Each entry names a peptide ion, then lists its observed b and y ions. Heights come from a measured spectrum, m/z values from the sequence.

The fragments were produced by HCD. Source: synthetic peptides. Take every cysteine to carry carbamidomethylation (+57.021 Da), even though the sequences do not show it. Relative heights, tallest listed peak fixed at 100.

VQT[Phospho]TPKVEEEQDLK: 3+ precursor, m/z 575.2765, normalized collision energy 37
147.113 (81) = y1
228.134 (32) = b2
260.197 (100) = y2
375.224 (21) = y3
503.282 (22) = y4
559.290 (6) = y9^2
607.817 (52) = y10^2
632.325 (29) = y5
658.341 (14) = y11^2
735.344 (11) = b6
761.368 (34) = y6
890.410 (52) = y7
989.479 (67) = y8
1117.573 (21) = y9
1214.626 (21) = y10

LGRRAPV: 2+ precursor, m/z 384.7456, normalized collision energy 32
171.113 (8) = b2
215.139 (100) = y2
242.161 (69) = b4^2
277.680 (21) = b5^2
286.176 (8) = y3
299.693 (6) = y5^2
326.206 (8) = b6^2
328.204 (19) = y6^2
442.277 (23) = y4
483.315 (6) = b4
554.352 (2) = b5
655.400 (2) = y6

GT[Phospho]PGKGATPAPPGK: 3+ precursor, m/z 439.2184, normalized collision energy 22
147.113 (2) = y1
199.624 (6) = y4^2
204.134 (1) = y2
239.043 (20) = b2
283.668 (82) = y6^2
301.187 (4) = y3
334.192 (6) = y7^2
375.663 (7) = b8^2
398.240 (66) = y4
424.189 (4) = b9^2
459.708 (3) = b10^2
462.269 (1) = y10^2
469.277 (10) = y5
490.780 (3) = y11^2
539.306 (100) = y12^2
566.330 (62) = y6
649.271 (5) = b7
667.377 (2) = y7
750.318 (15) = b8
795.436 (2) = y9

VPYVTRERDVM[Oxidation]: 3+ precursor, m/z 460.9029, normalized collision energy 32
166.053 (10) = y1
197.128 (4) = b2
265.122 (3) = y2
360.192 (2) = b3
461.724 (5) = y7^2
511.258 (36) = y8^2
536.250 (1) = y4
558.793 (5) = b9^2
592.790 (100) = y9^2
641.316 (91) = y10^2